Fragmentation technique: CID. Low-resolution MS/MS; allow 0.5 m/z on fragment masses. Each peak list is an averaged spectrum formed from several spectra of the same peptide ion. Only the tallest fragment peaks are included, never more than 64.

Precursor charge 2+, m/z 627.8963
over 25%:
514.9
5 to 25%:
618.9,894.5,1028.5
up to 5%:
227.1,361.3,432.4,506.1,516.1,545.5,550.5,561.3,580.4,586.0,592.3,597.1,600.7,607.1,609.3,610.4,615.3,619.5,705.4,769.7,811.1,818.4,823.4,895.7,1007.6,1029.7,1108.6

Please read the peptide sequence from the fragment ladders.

Precursor m/z 627.8963 at 2+ works out to 1253.778 Da neutral mass.

For the y series, read from the C-terminus and start from water plus a proton (19.018):
y ion 361.3: +342.3 = possibly R + W
y ion 432.4: +71.1 = A
y ion 705.4: +273.0 = possibly S + W
y ion 818.4: +113.0 = L/I
y ion 1028.5: +210.1 = possibly L/I + P
Difference between MH+ and the last y ion: 226.3 = possibly E + P, or L/I + L/I

b ladder (N-terminus first), start = proton (1.007):
b2 227.1: +226.1 = possibly E + P, or L/I + L/I
b ion 550.5: +323.4 = possibly H + W
b ion 823.4: +272.9 = possibly S + W
b ion 894.5: +71.1 = A
b ion 1007.6: +113.1 = L/I
b ion 1108.6: +101.0 = T
From the end of the b ladder to the whole peptide (MH+, less water): 128.2 = K/Q

Putting the steps together: <226.1><210.1>L<272.9>ALT(K/Q). This is not a full sequence. L stands for leucine or isoleucine, which have the same mass.

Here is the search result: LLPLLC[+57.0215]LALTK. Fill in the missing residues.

- LL: calculated 226.168, observed 226.1
- PL: calculated 210.137, observed 210.1
- C[+57.0215]L: calculated 273.115, observed 272.9
Whole peptide: calculated 1253.778 Da, measured 1253.778.

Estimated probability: 0.99
Fragment ions: y3 361.3 | y4 432.4 | y6 705.4 | y7 818.4 | y9 1028.5 | y9^2 514.9 | b2 227.1 | b5 550.5 | b7 823.4 | b8 894.5 | b9 1007.6 | b10 1108.6 | precursor-H2O^2 618.9 | y9 iso1 1029.7